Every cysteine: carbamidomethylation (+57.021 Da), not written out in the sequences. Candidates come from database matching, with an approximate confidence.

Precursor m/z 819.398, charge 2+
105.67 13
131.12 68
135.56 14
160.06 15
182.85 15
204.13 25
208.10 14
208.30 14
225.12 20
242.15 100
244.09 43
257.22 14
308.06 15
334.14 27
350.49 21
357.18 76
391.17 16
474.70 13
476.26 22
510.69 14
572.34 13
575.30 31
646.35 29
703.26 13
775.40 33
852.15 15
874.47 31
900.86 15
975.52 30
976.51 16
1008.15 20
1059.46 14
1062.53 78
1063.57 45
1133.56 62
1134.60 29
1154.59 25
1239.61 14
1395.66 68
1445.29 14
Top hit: LQDFASTVEALEEGK picked at isotope +1 90%
PTMs: none | Calculated monoisotopic mass: 1635.7992 Da | Bonds covered: 8 of 14 | Stretches of unproven order: L1-Q2, A5-T7, L11-E13, G14-K15
Identified fragments: 204.13 y2, 225.12 b2-NH3, 242.15 b2, 244.09 int(QD), 334.14 int(DFA), 357.18 b3, 575.30 y5, 646.35 y6, 775.40 y7, 874.47 y8, 1062.53 b10, 1133.56 y11, 1395.66 y13

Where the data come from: Organism of origin: Homo sapiens. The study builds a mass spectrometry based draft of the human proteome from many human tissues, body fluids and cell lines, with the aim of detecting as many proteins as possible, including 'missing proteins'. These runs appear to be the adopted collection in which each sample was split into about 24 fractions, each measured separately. Proteolysis was carried out with trypsin. MS2 fragmentation method: HCD.